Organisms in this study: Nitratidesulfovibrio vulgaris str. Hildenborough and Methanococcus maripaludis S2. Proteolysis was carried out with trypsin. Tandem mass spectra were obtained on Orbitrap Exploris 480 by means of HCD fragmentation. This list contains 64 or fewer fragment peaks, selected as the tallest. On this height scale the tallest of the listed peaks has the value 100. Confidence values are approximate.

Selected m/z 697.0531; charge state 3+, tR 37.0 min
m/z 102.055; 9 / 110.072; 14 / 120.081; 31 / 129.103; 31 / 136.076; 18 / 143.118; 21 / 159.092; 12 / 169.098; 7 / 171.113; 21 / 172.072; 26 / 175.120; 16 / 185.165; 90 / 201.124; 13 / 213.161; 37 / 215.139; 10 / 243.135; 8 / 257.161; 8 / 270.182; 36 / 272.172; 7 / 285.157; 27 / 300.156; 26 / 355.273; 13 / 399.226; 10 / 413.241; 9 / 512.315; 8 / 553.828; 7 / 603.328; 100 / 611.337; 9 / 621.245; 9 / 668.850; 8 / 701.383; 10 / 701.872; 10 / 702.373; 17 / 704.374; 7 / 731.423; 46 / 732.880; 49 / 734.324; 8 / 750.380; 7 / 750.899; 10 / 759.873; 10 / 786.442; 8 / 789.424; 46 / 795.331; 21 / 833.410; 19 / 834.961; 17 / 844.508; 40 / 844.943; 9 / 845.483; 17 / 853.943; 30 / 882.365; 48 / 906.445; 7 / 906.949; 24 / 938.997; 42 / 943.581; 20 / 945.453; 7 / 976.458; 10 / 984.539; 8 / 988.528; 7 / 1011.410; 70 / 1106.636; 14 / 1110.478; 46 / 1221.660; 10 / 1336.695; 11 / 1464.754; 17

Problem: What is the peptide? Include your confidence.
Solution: IVGLELGADDYVIKPFSPR 99%

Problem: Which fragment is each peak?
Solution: immonium E 102.055 | immonium F 120.081 | immonium Y 136.076 | int. GL-CO 143.118 | int. GL 171.113 | y1 175.120 | a2 185.165 | b2 213.161 | int. LE-CO 215.139 | int. LE 243.135 | b3 270.182 | y2 272.172 | int. GLE 300.156 | int. VGLE 399.226 | int. GLEL 413.241 | b5 512.315 | y9++ 553.828 | y5 603.328 | y10++ 611.337 | y11++ 668.850 | y12++ 704.374 | y6 731.423 | y13++ 732.880 | y14++ 789.424 | y7 844.508 | y15-H2O++ 844.943 | y15++ 853.943 | y17++ 938.997 | y8 943.581 | y18++ 988.528 | y9 1106.636 | y10 1221.660 | y11 1336.695 | y13 1464.754

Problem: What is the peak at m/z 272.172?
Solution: The annotation at m/z 272.172 is y2, which stands for the last 2 residues (PR), charge 1+.

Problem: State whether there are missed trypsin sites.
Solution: There are none.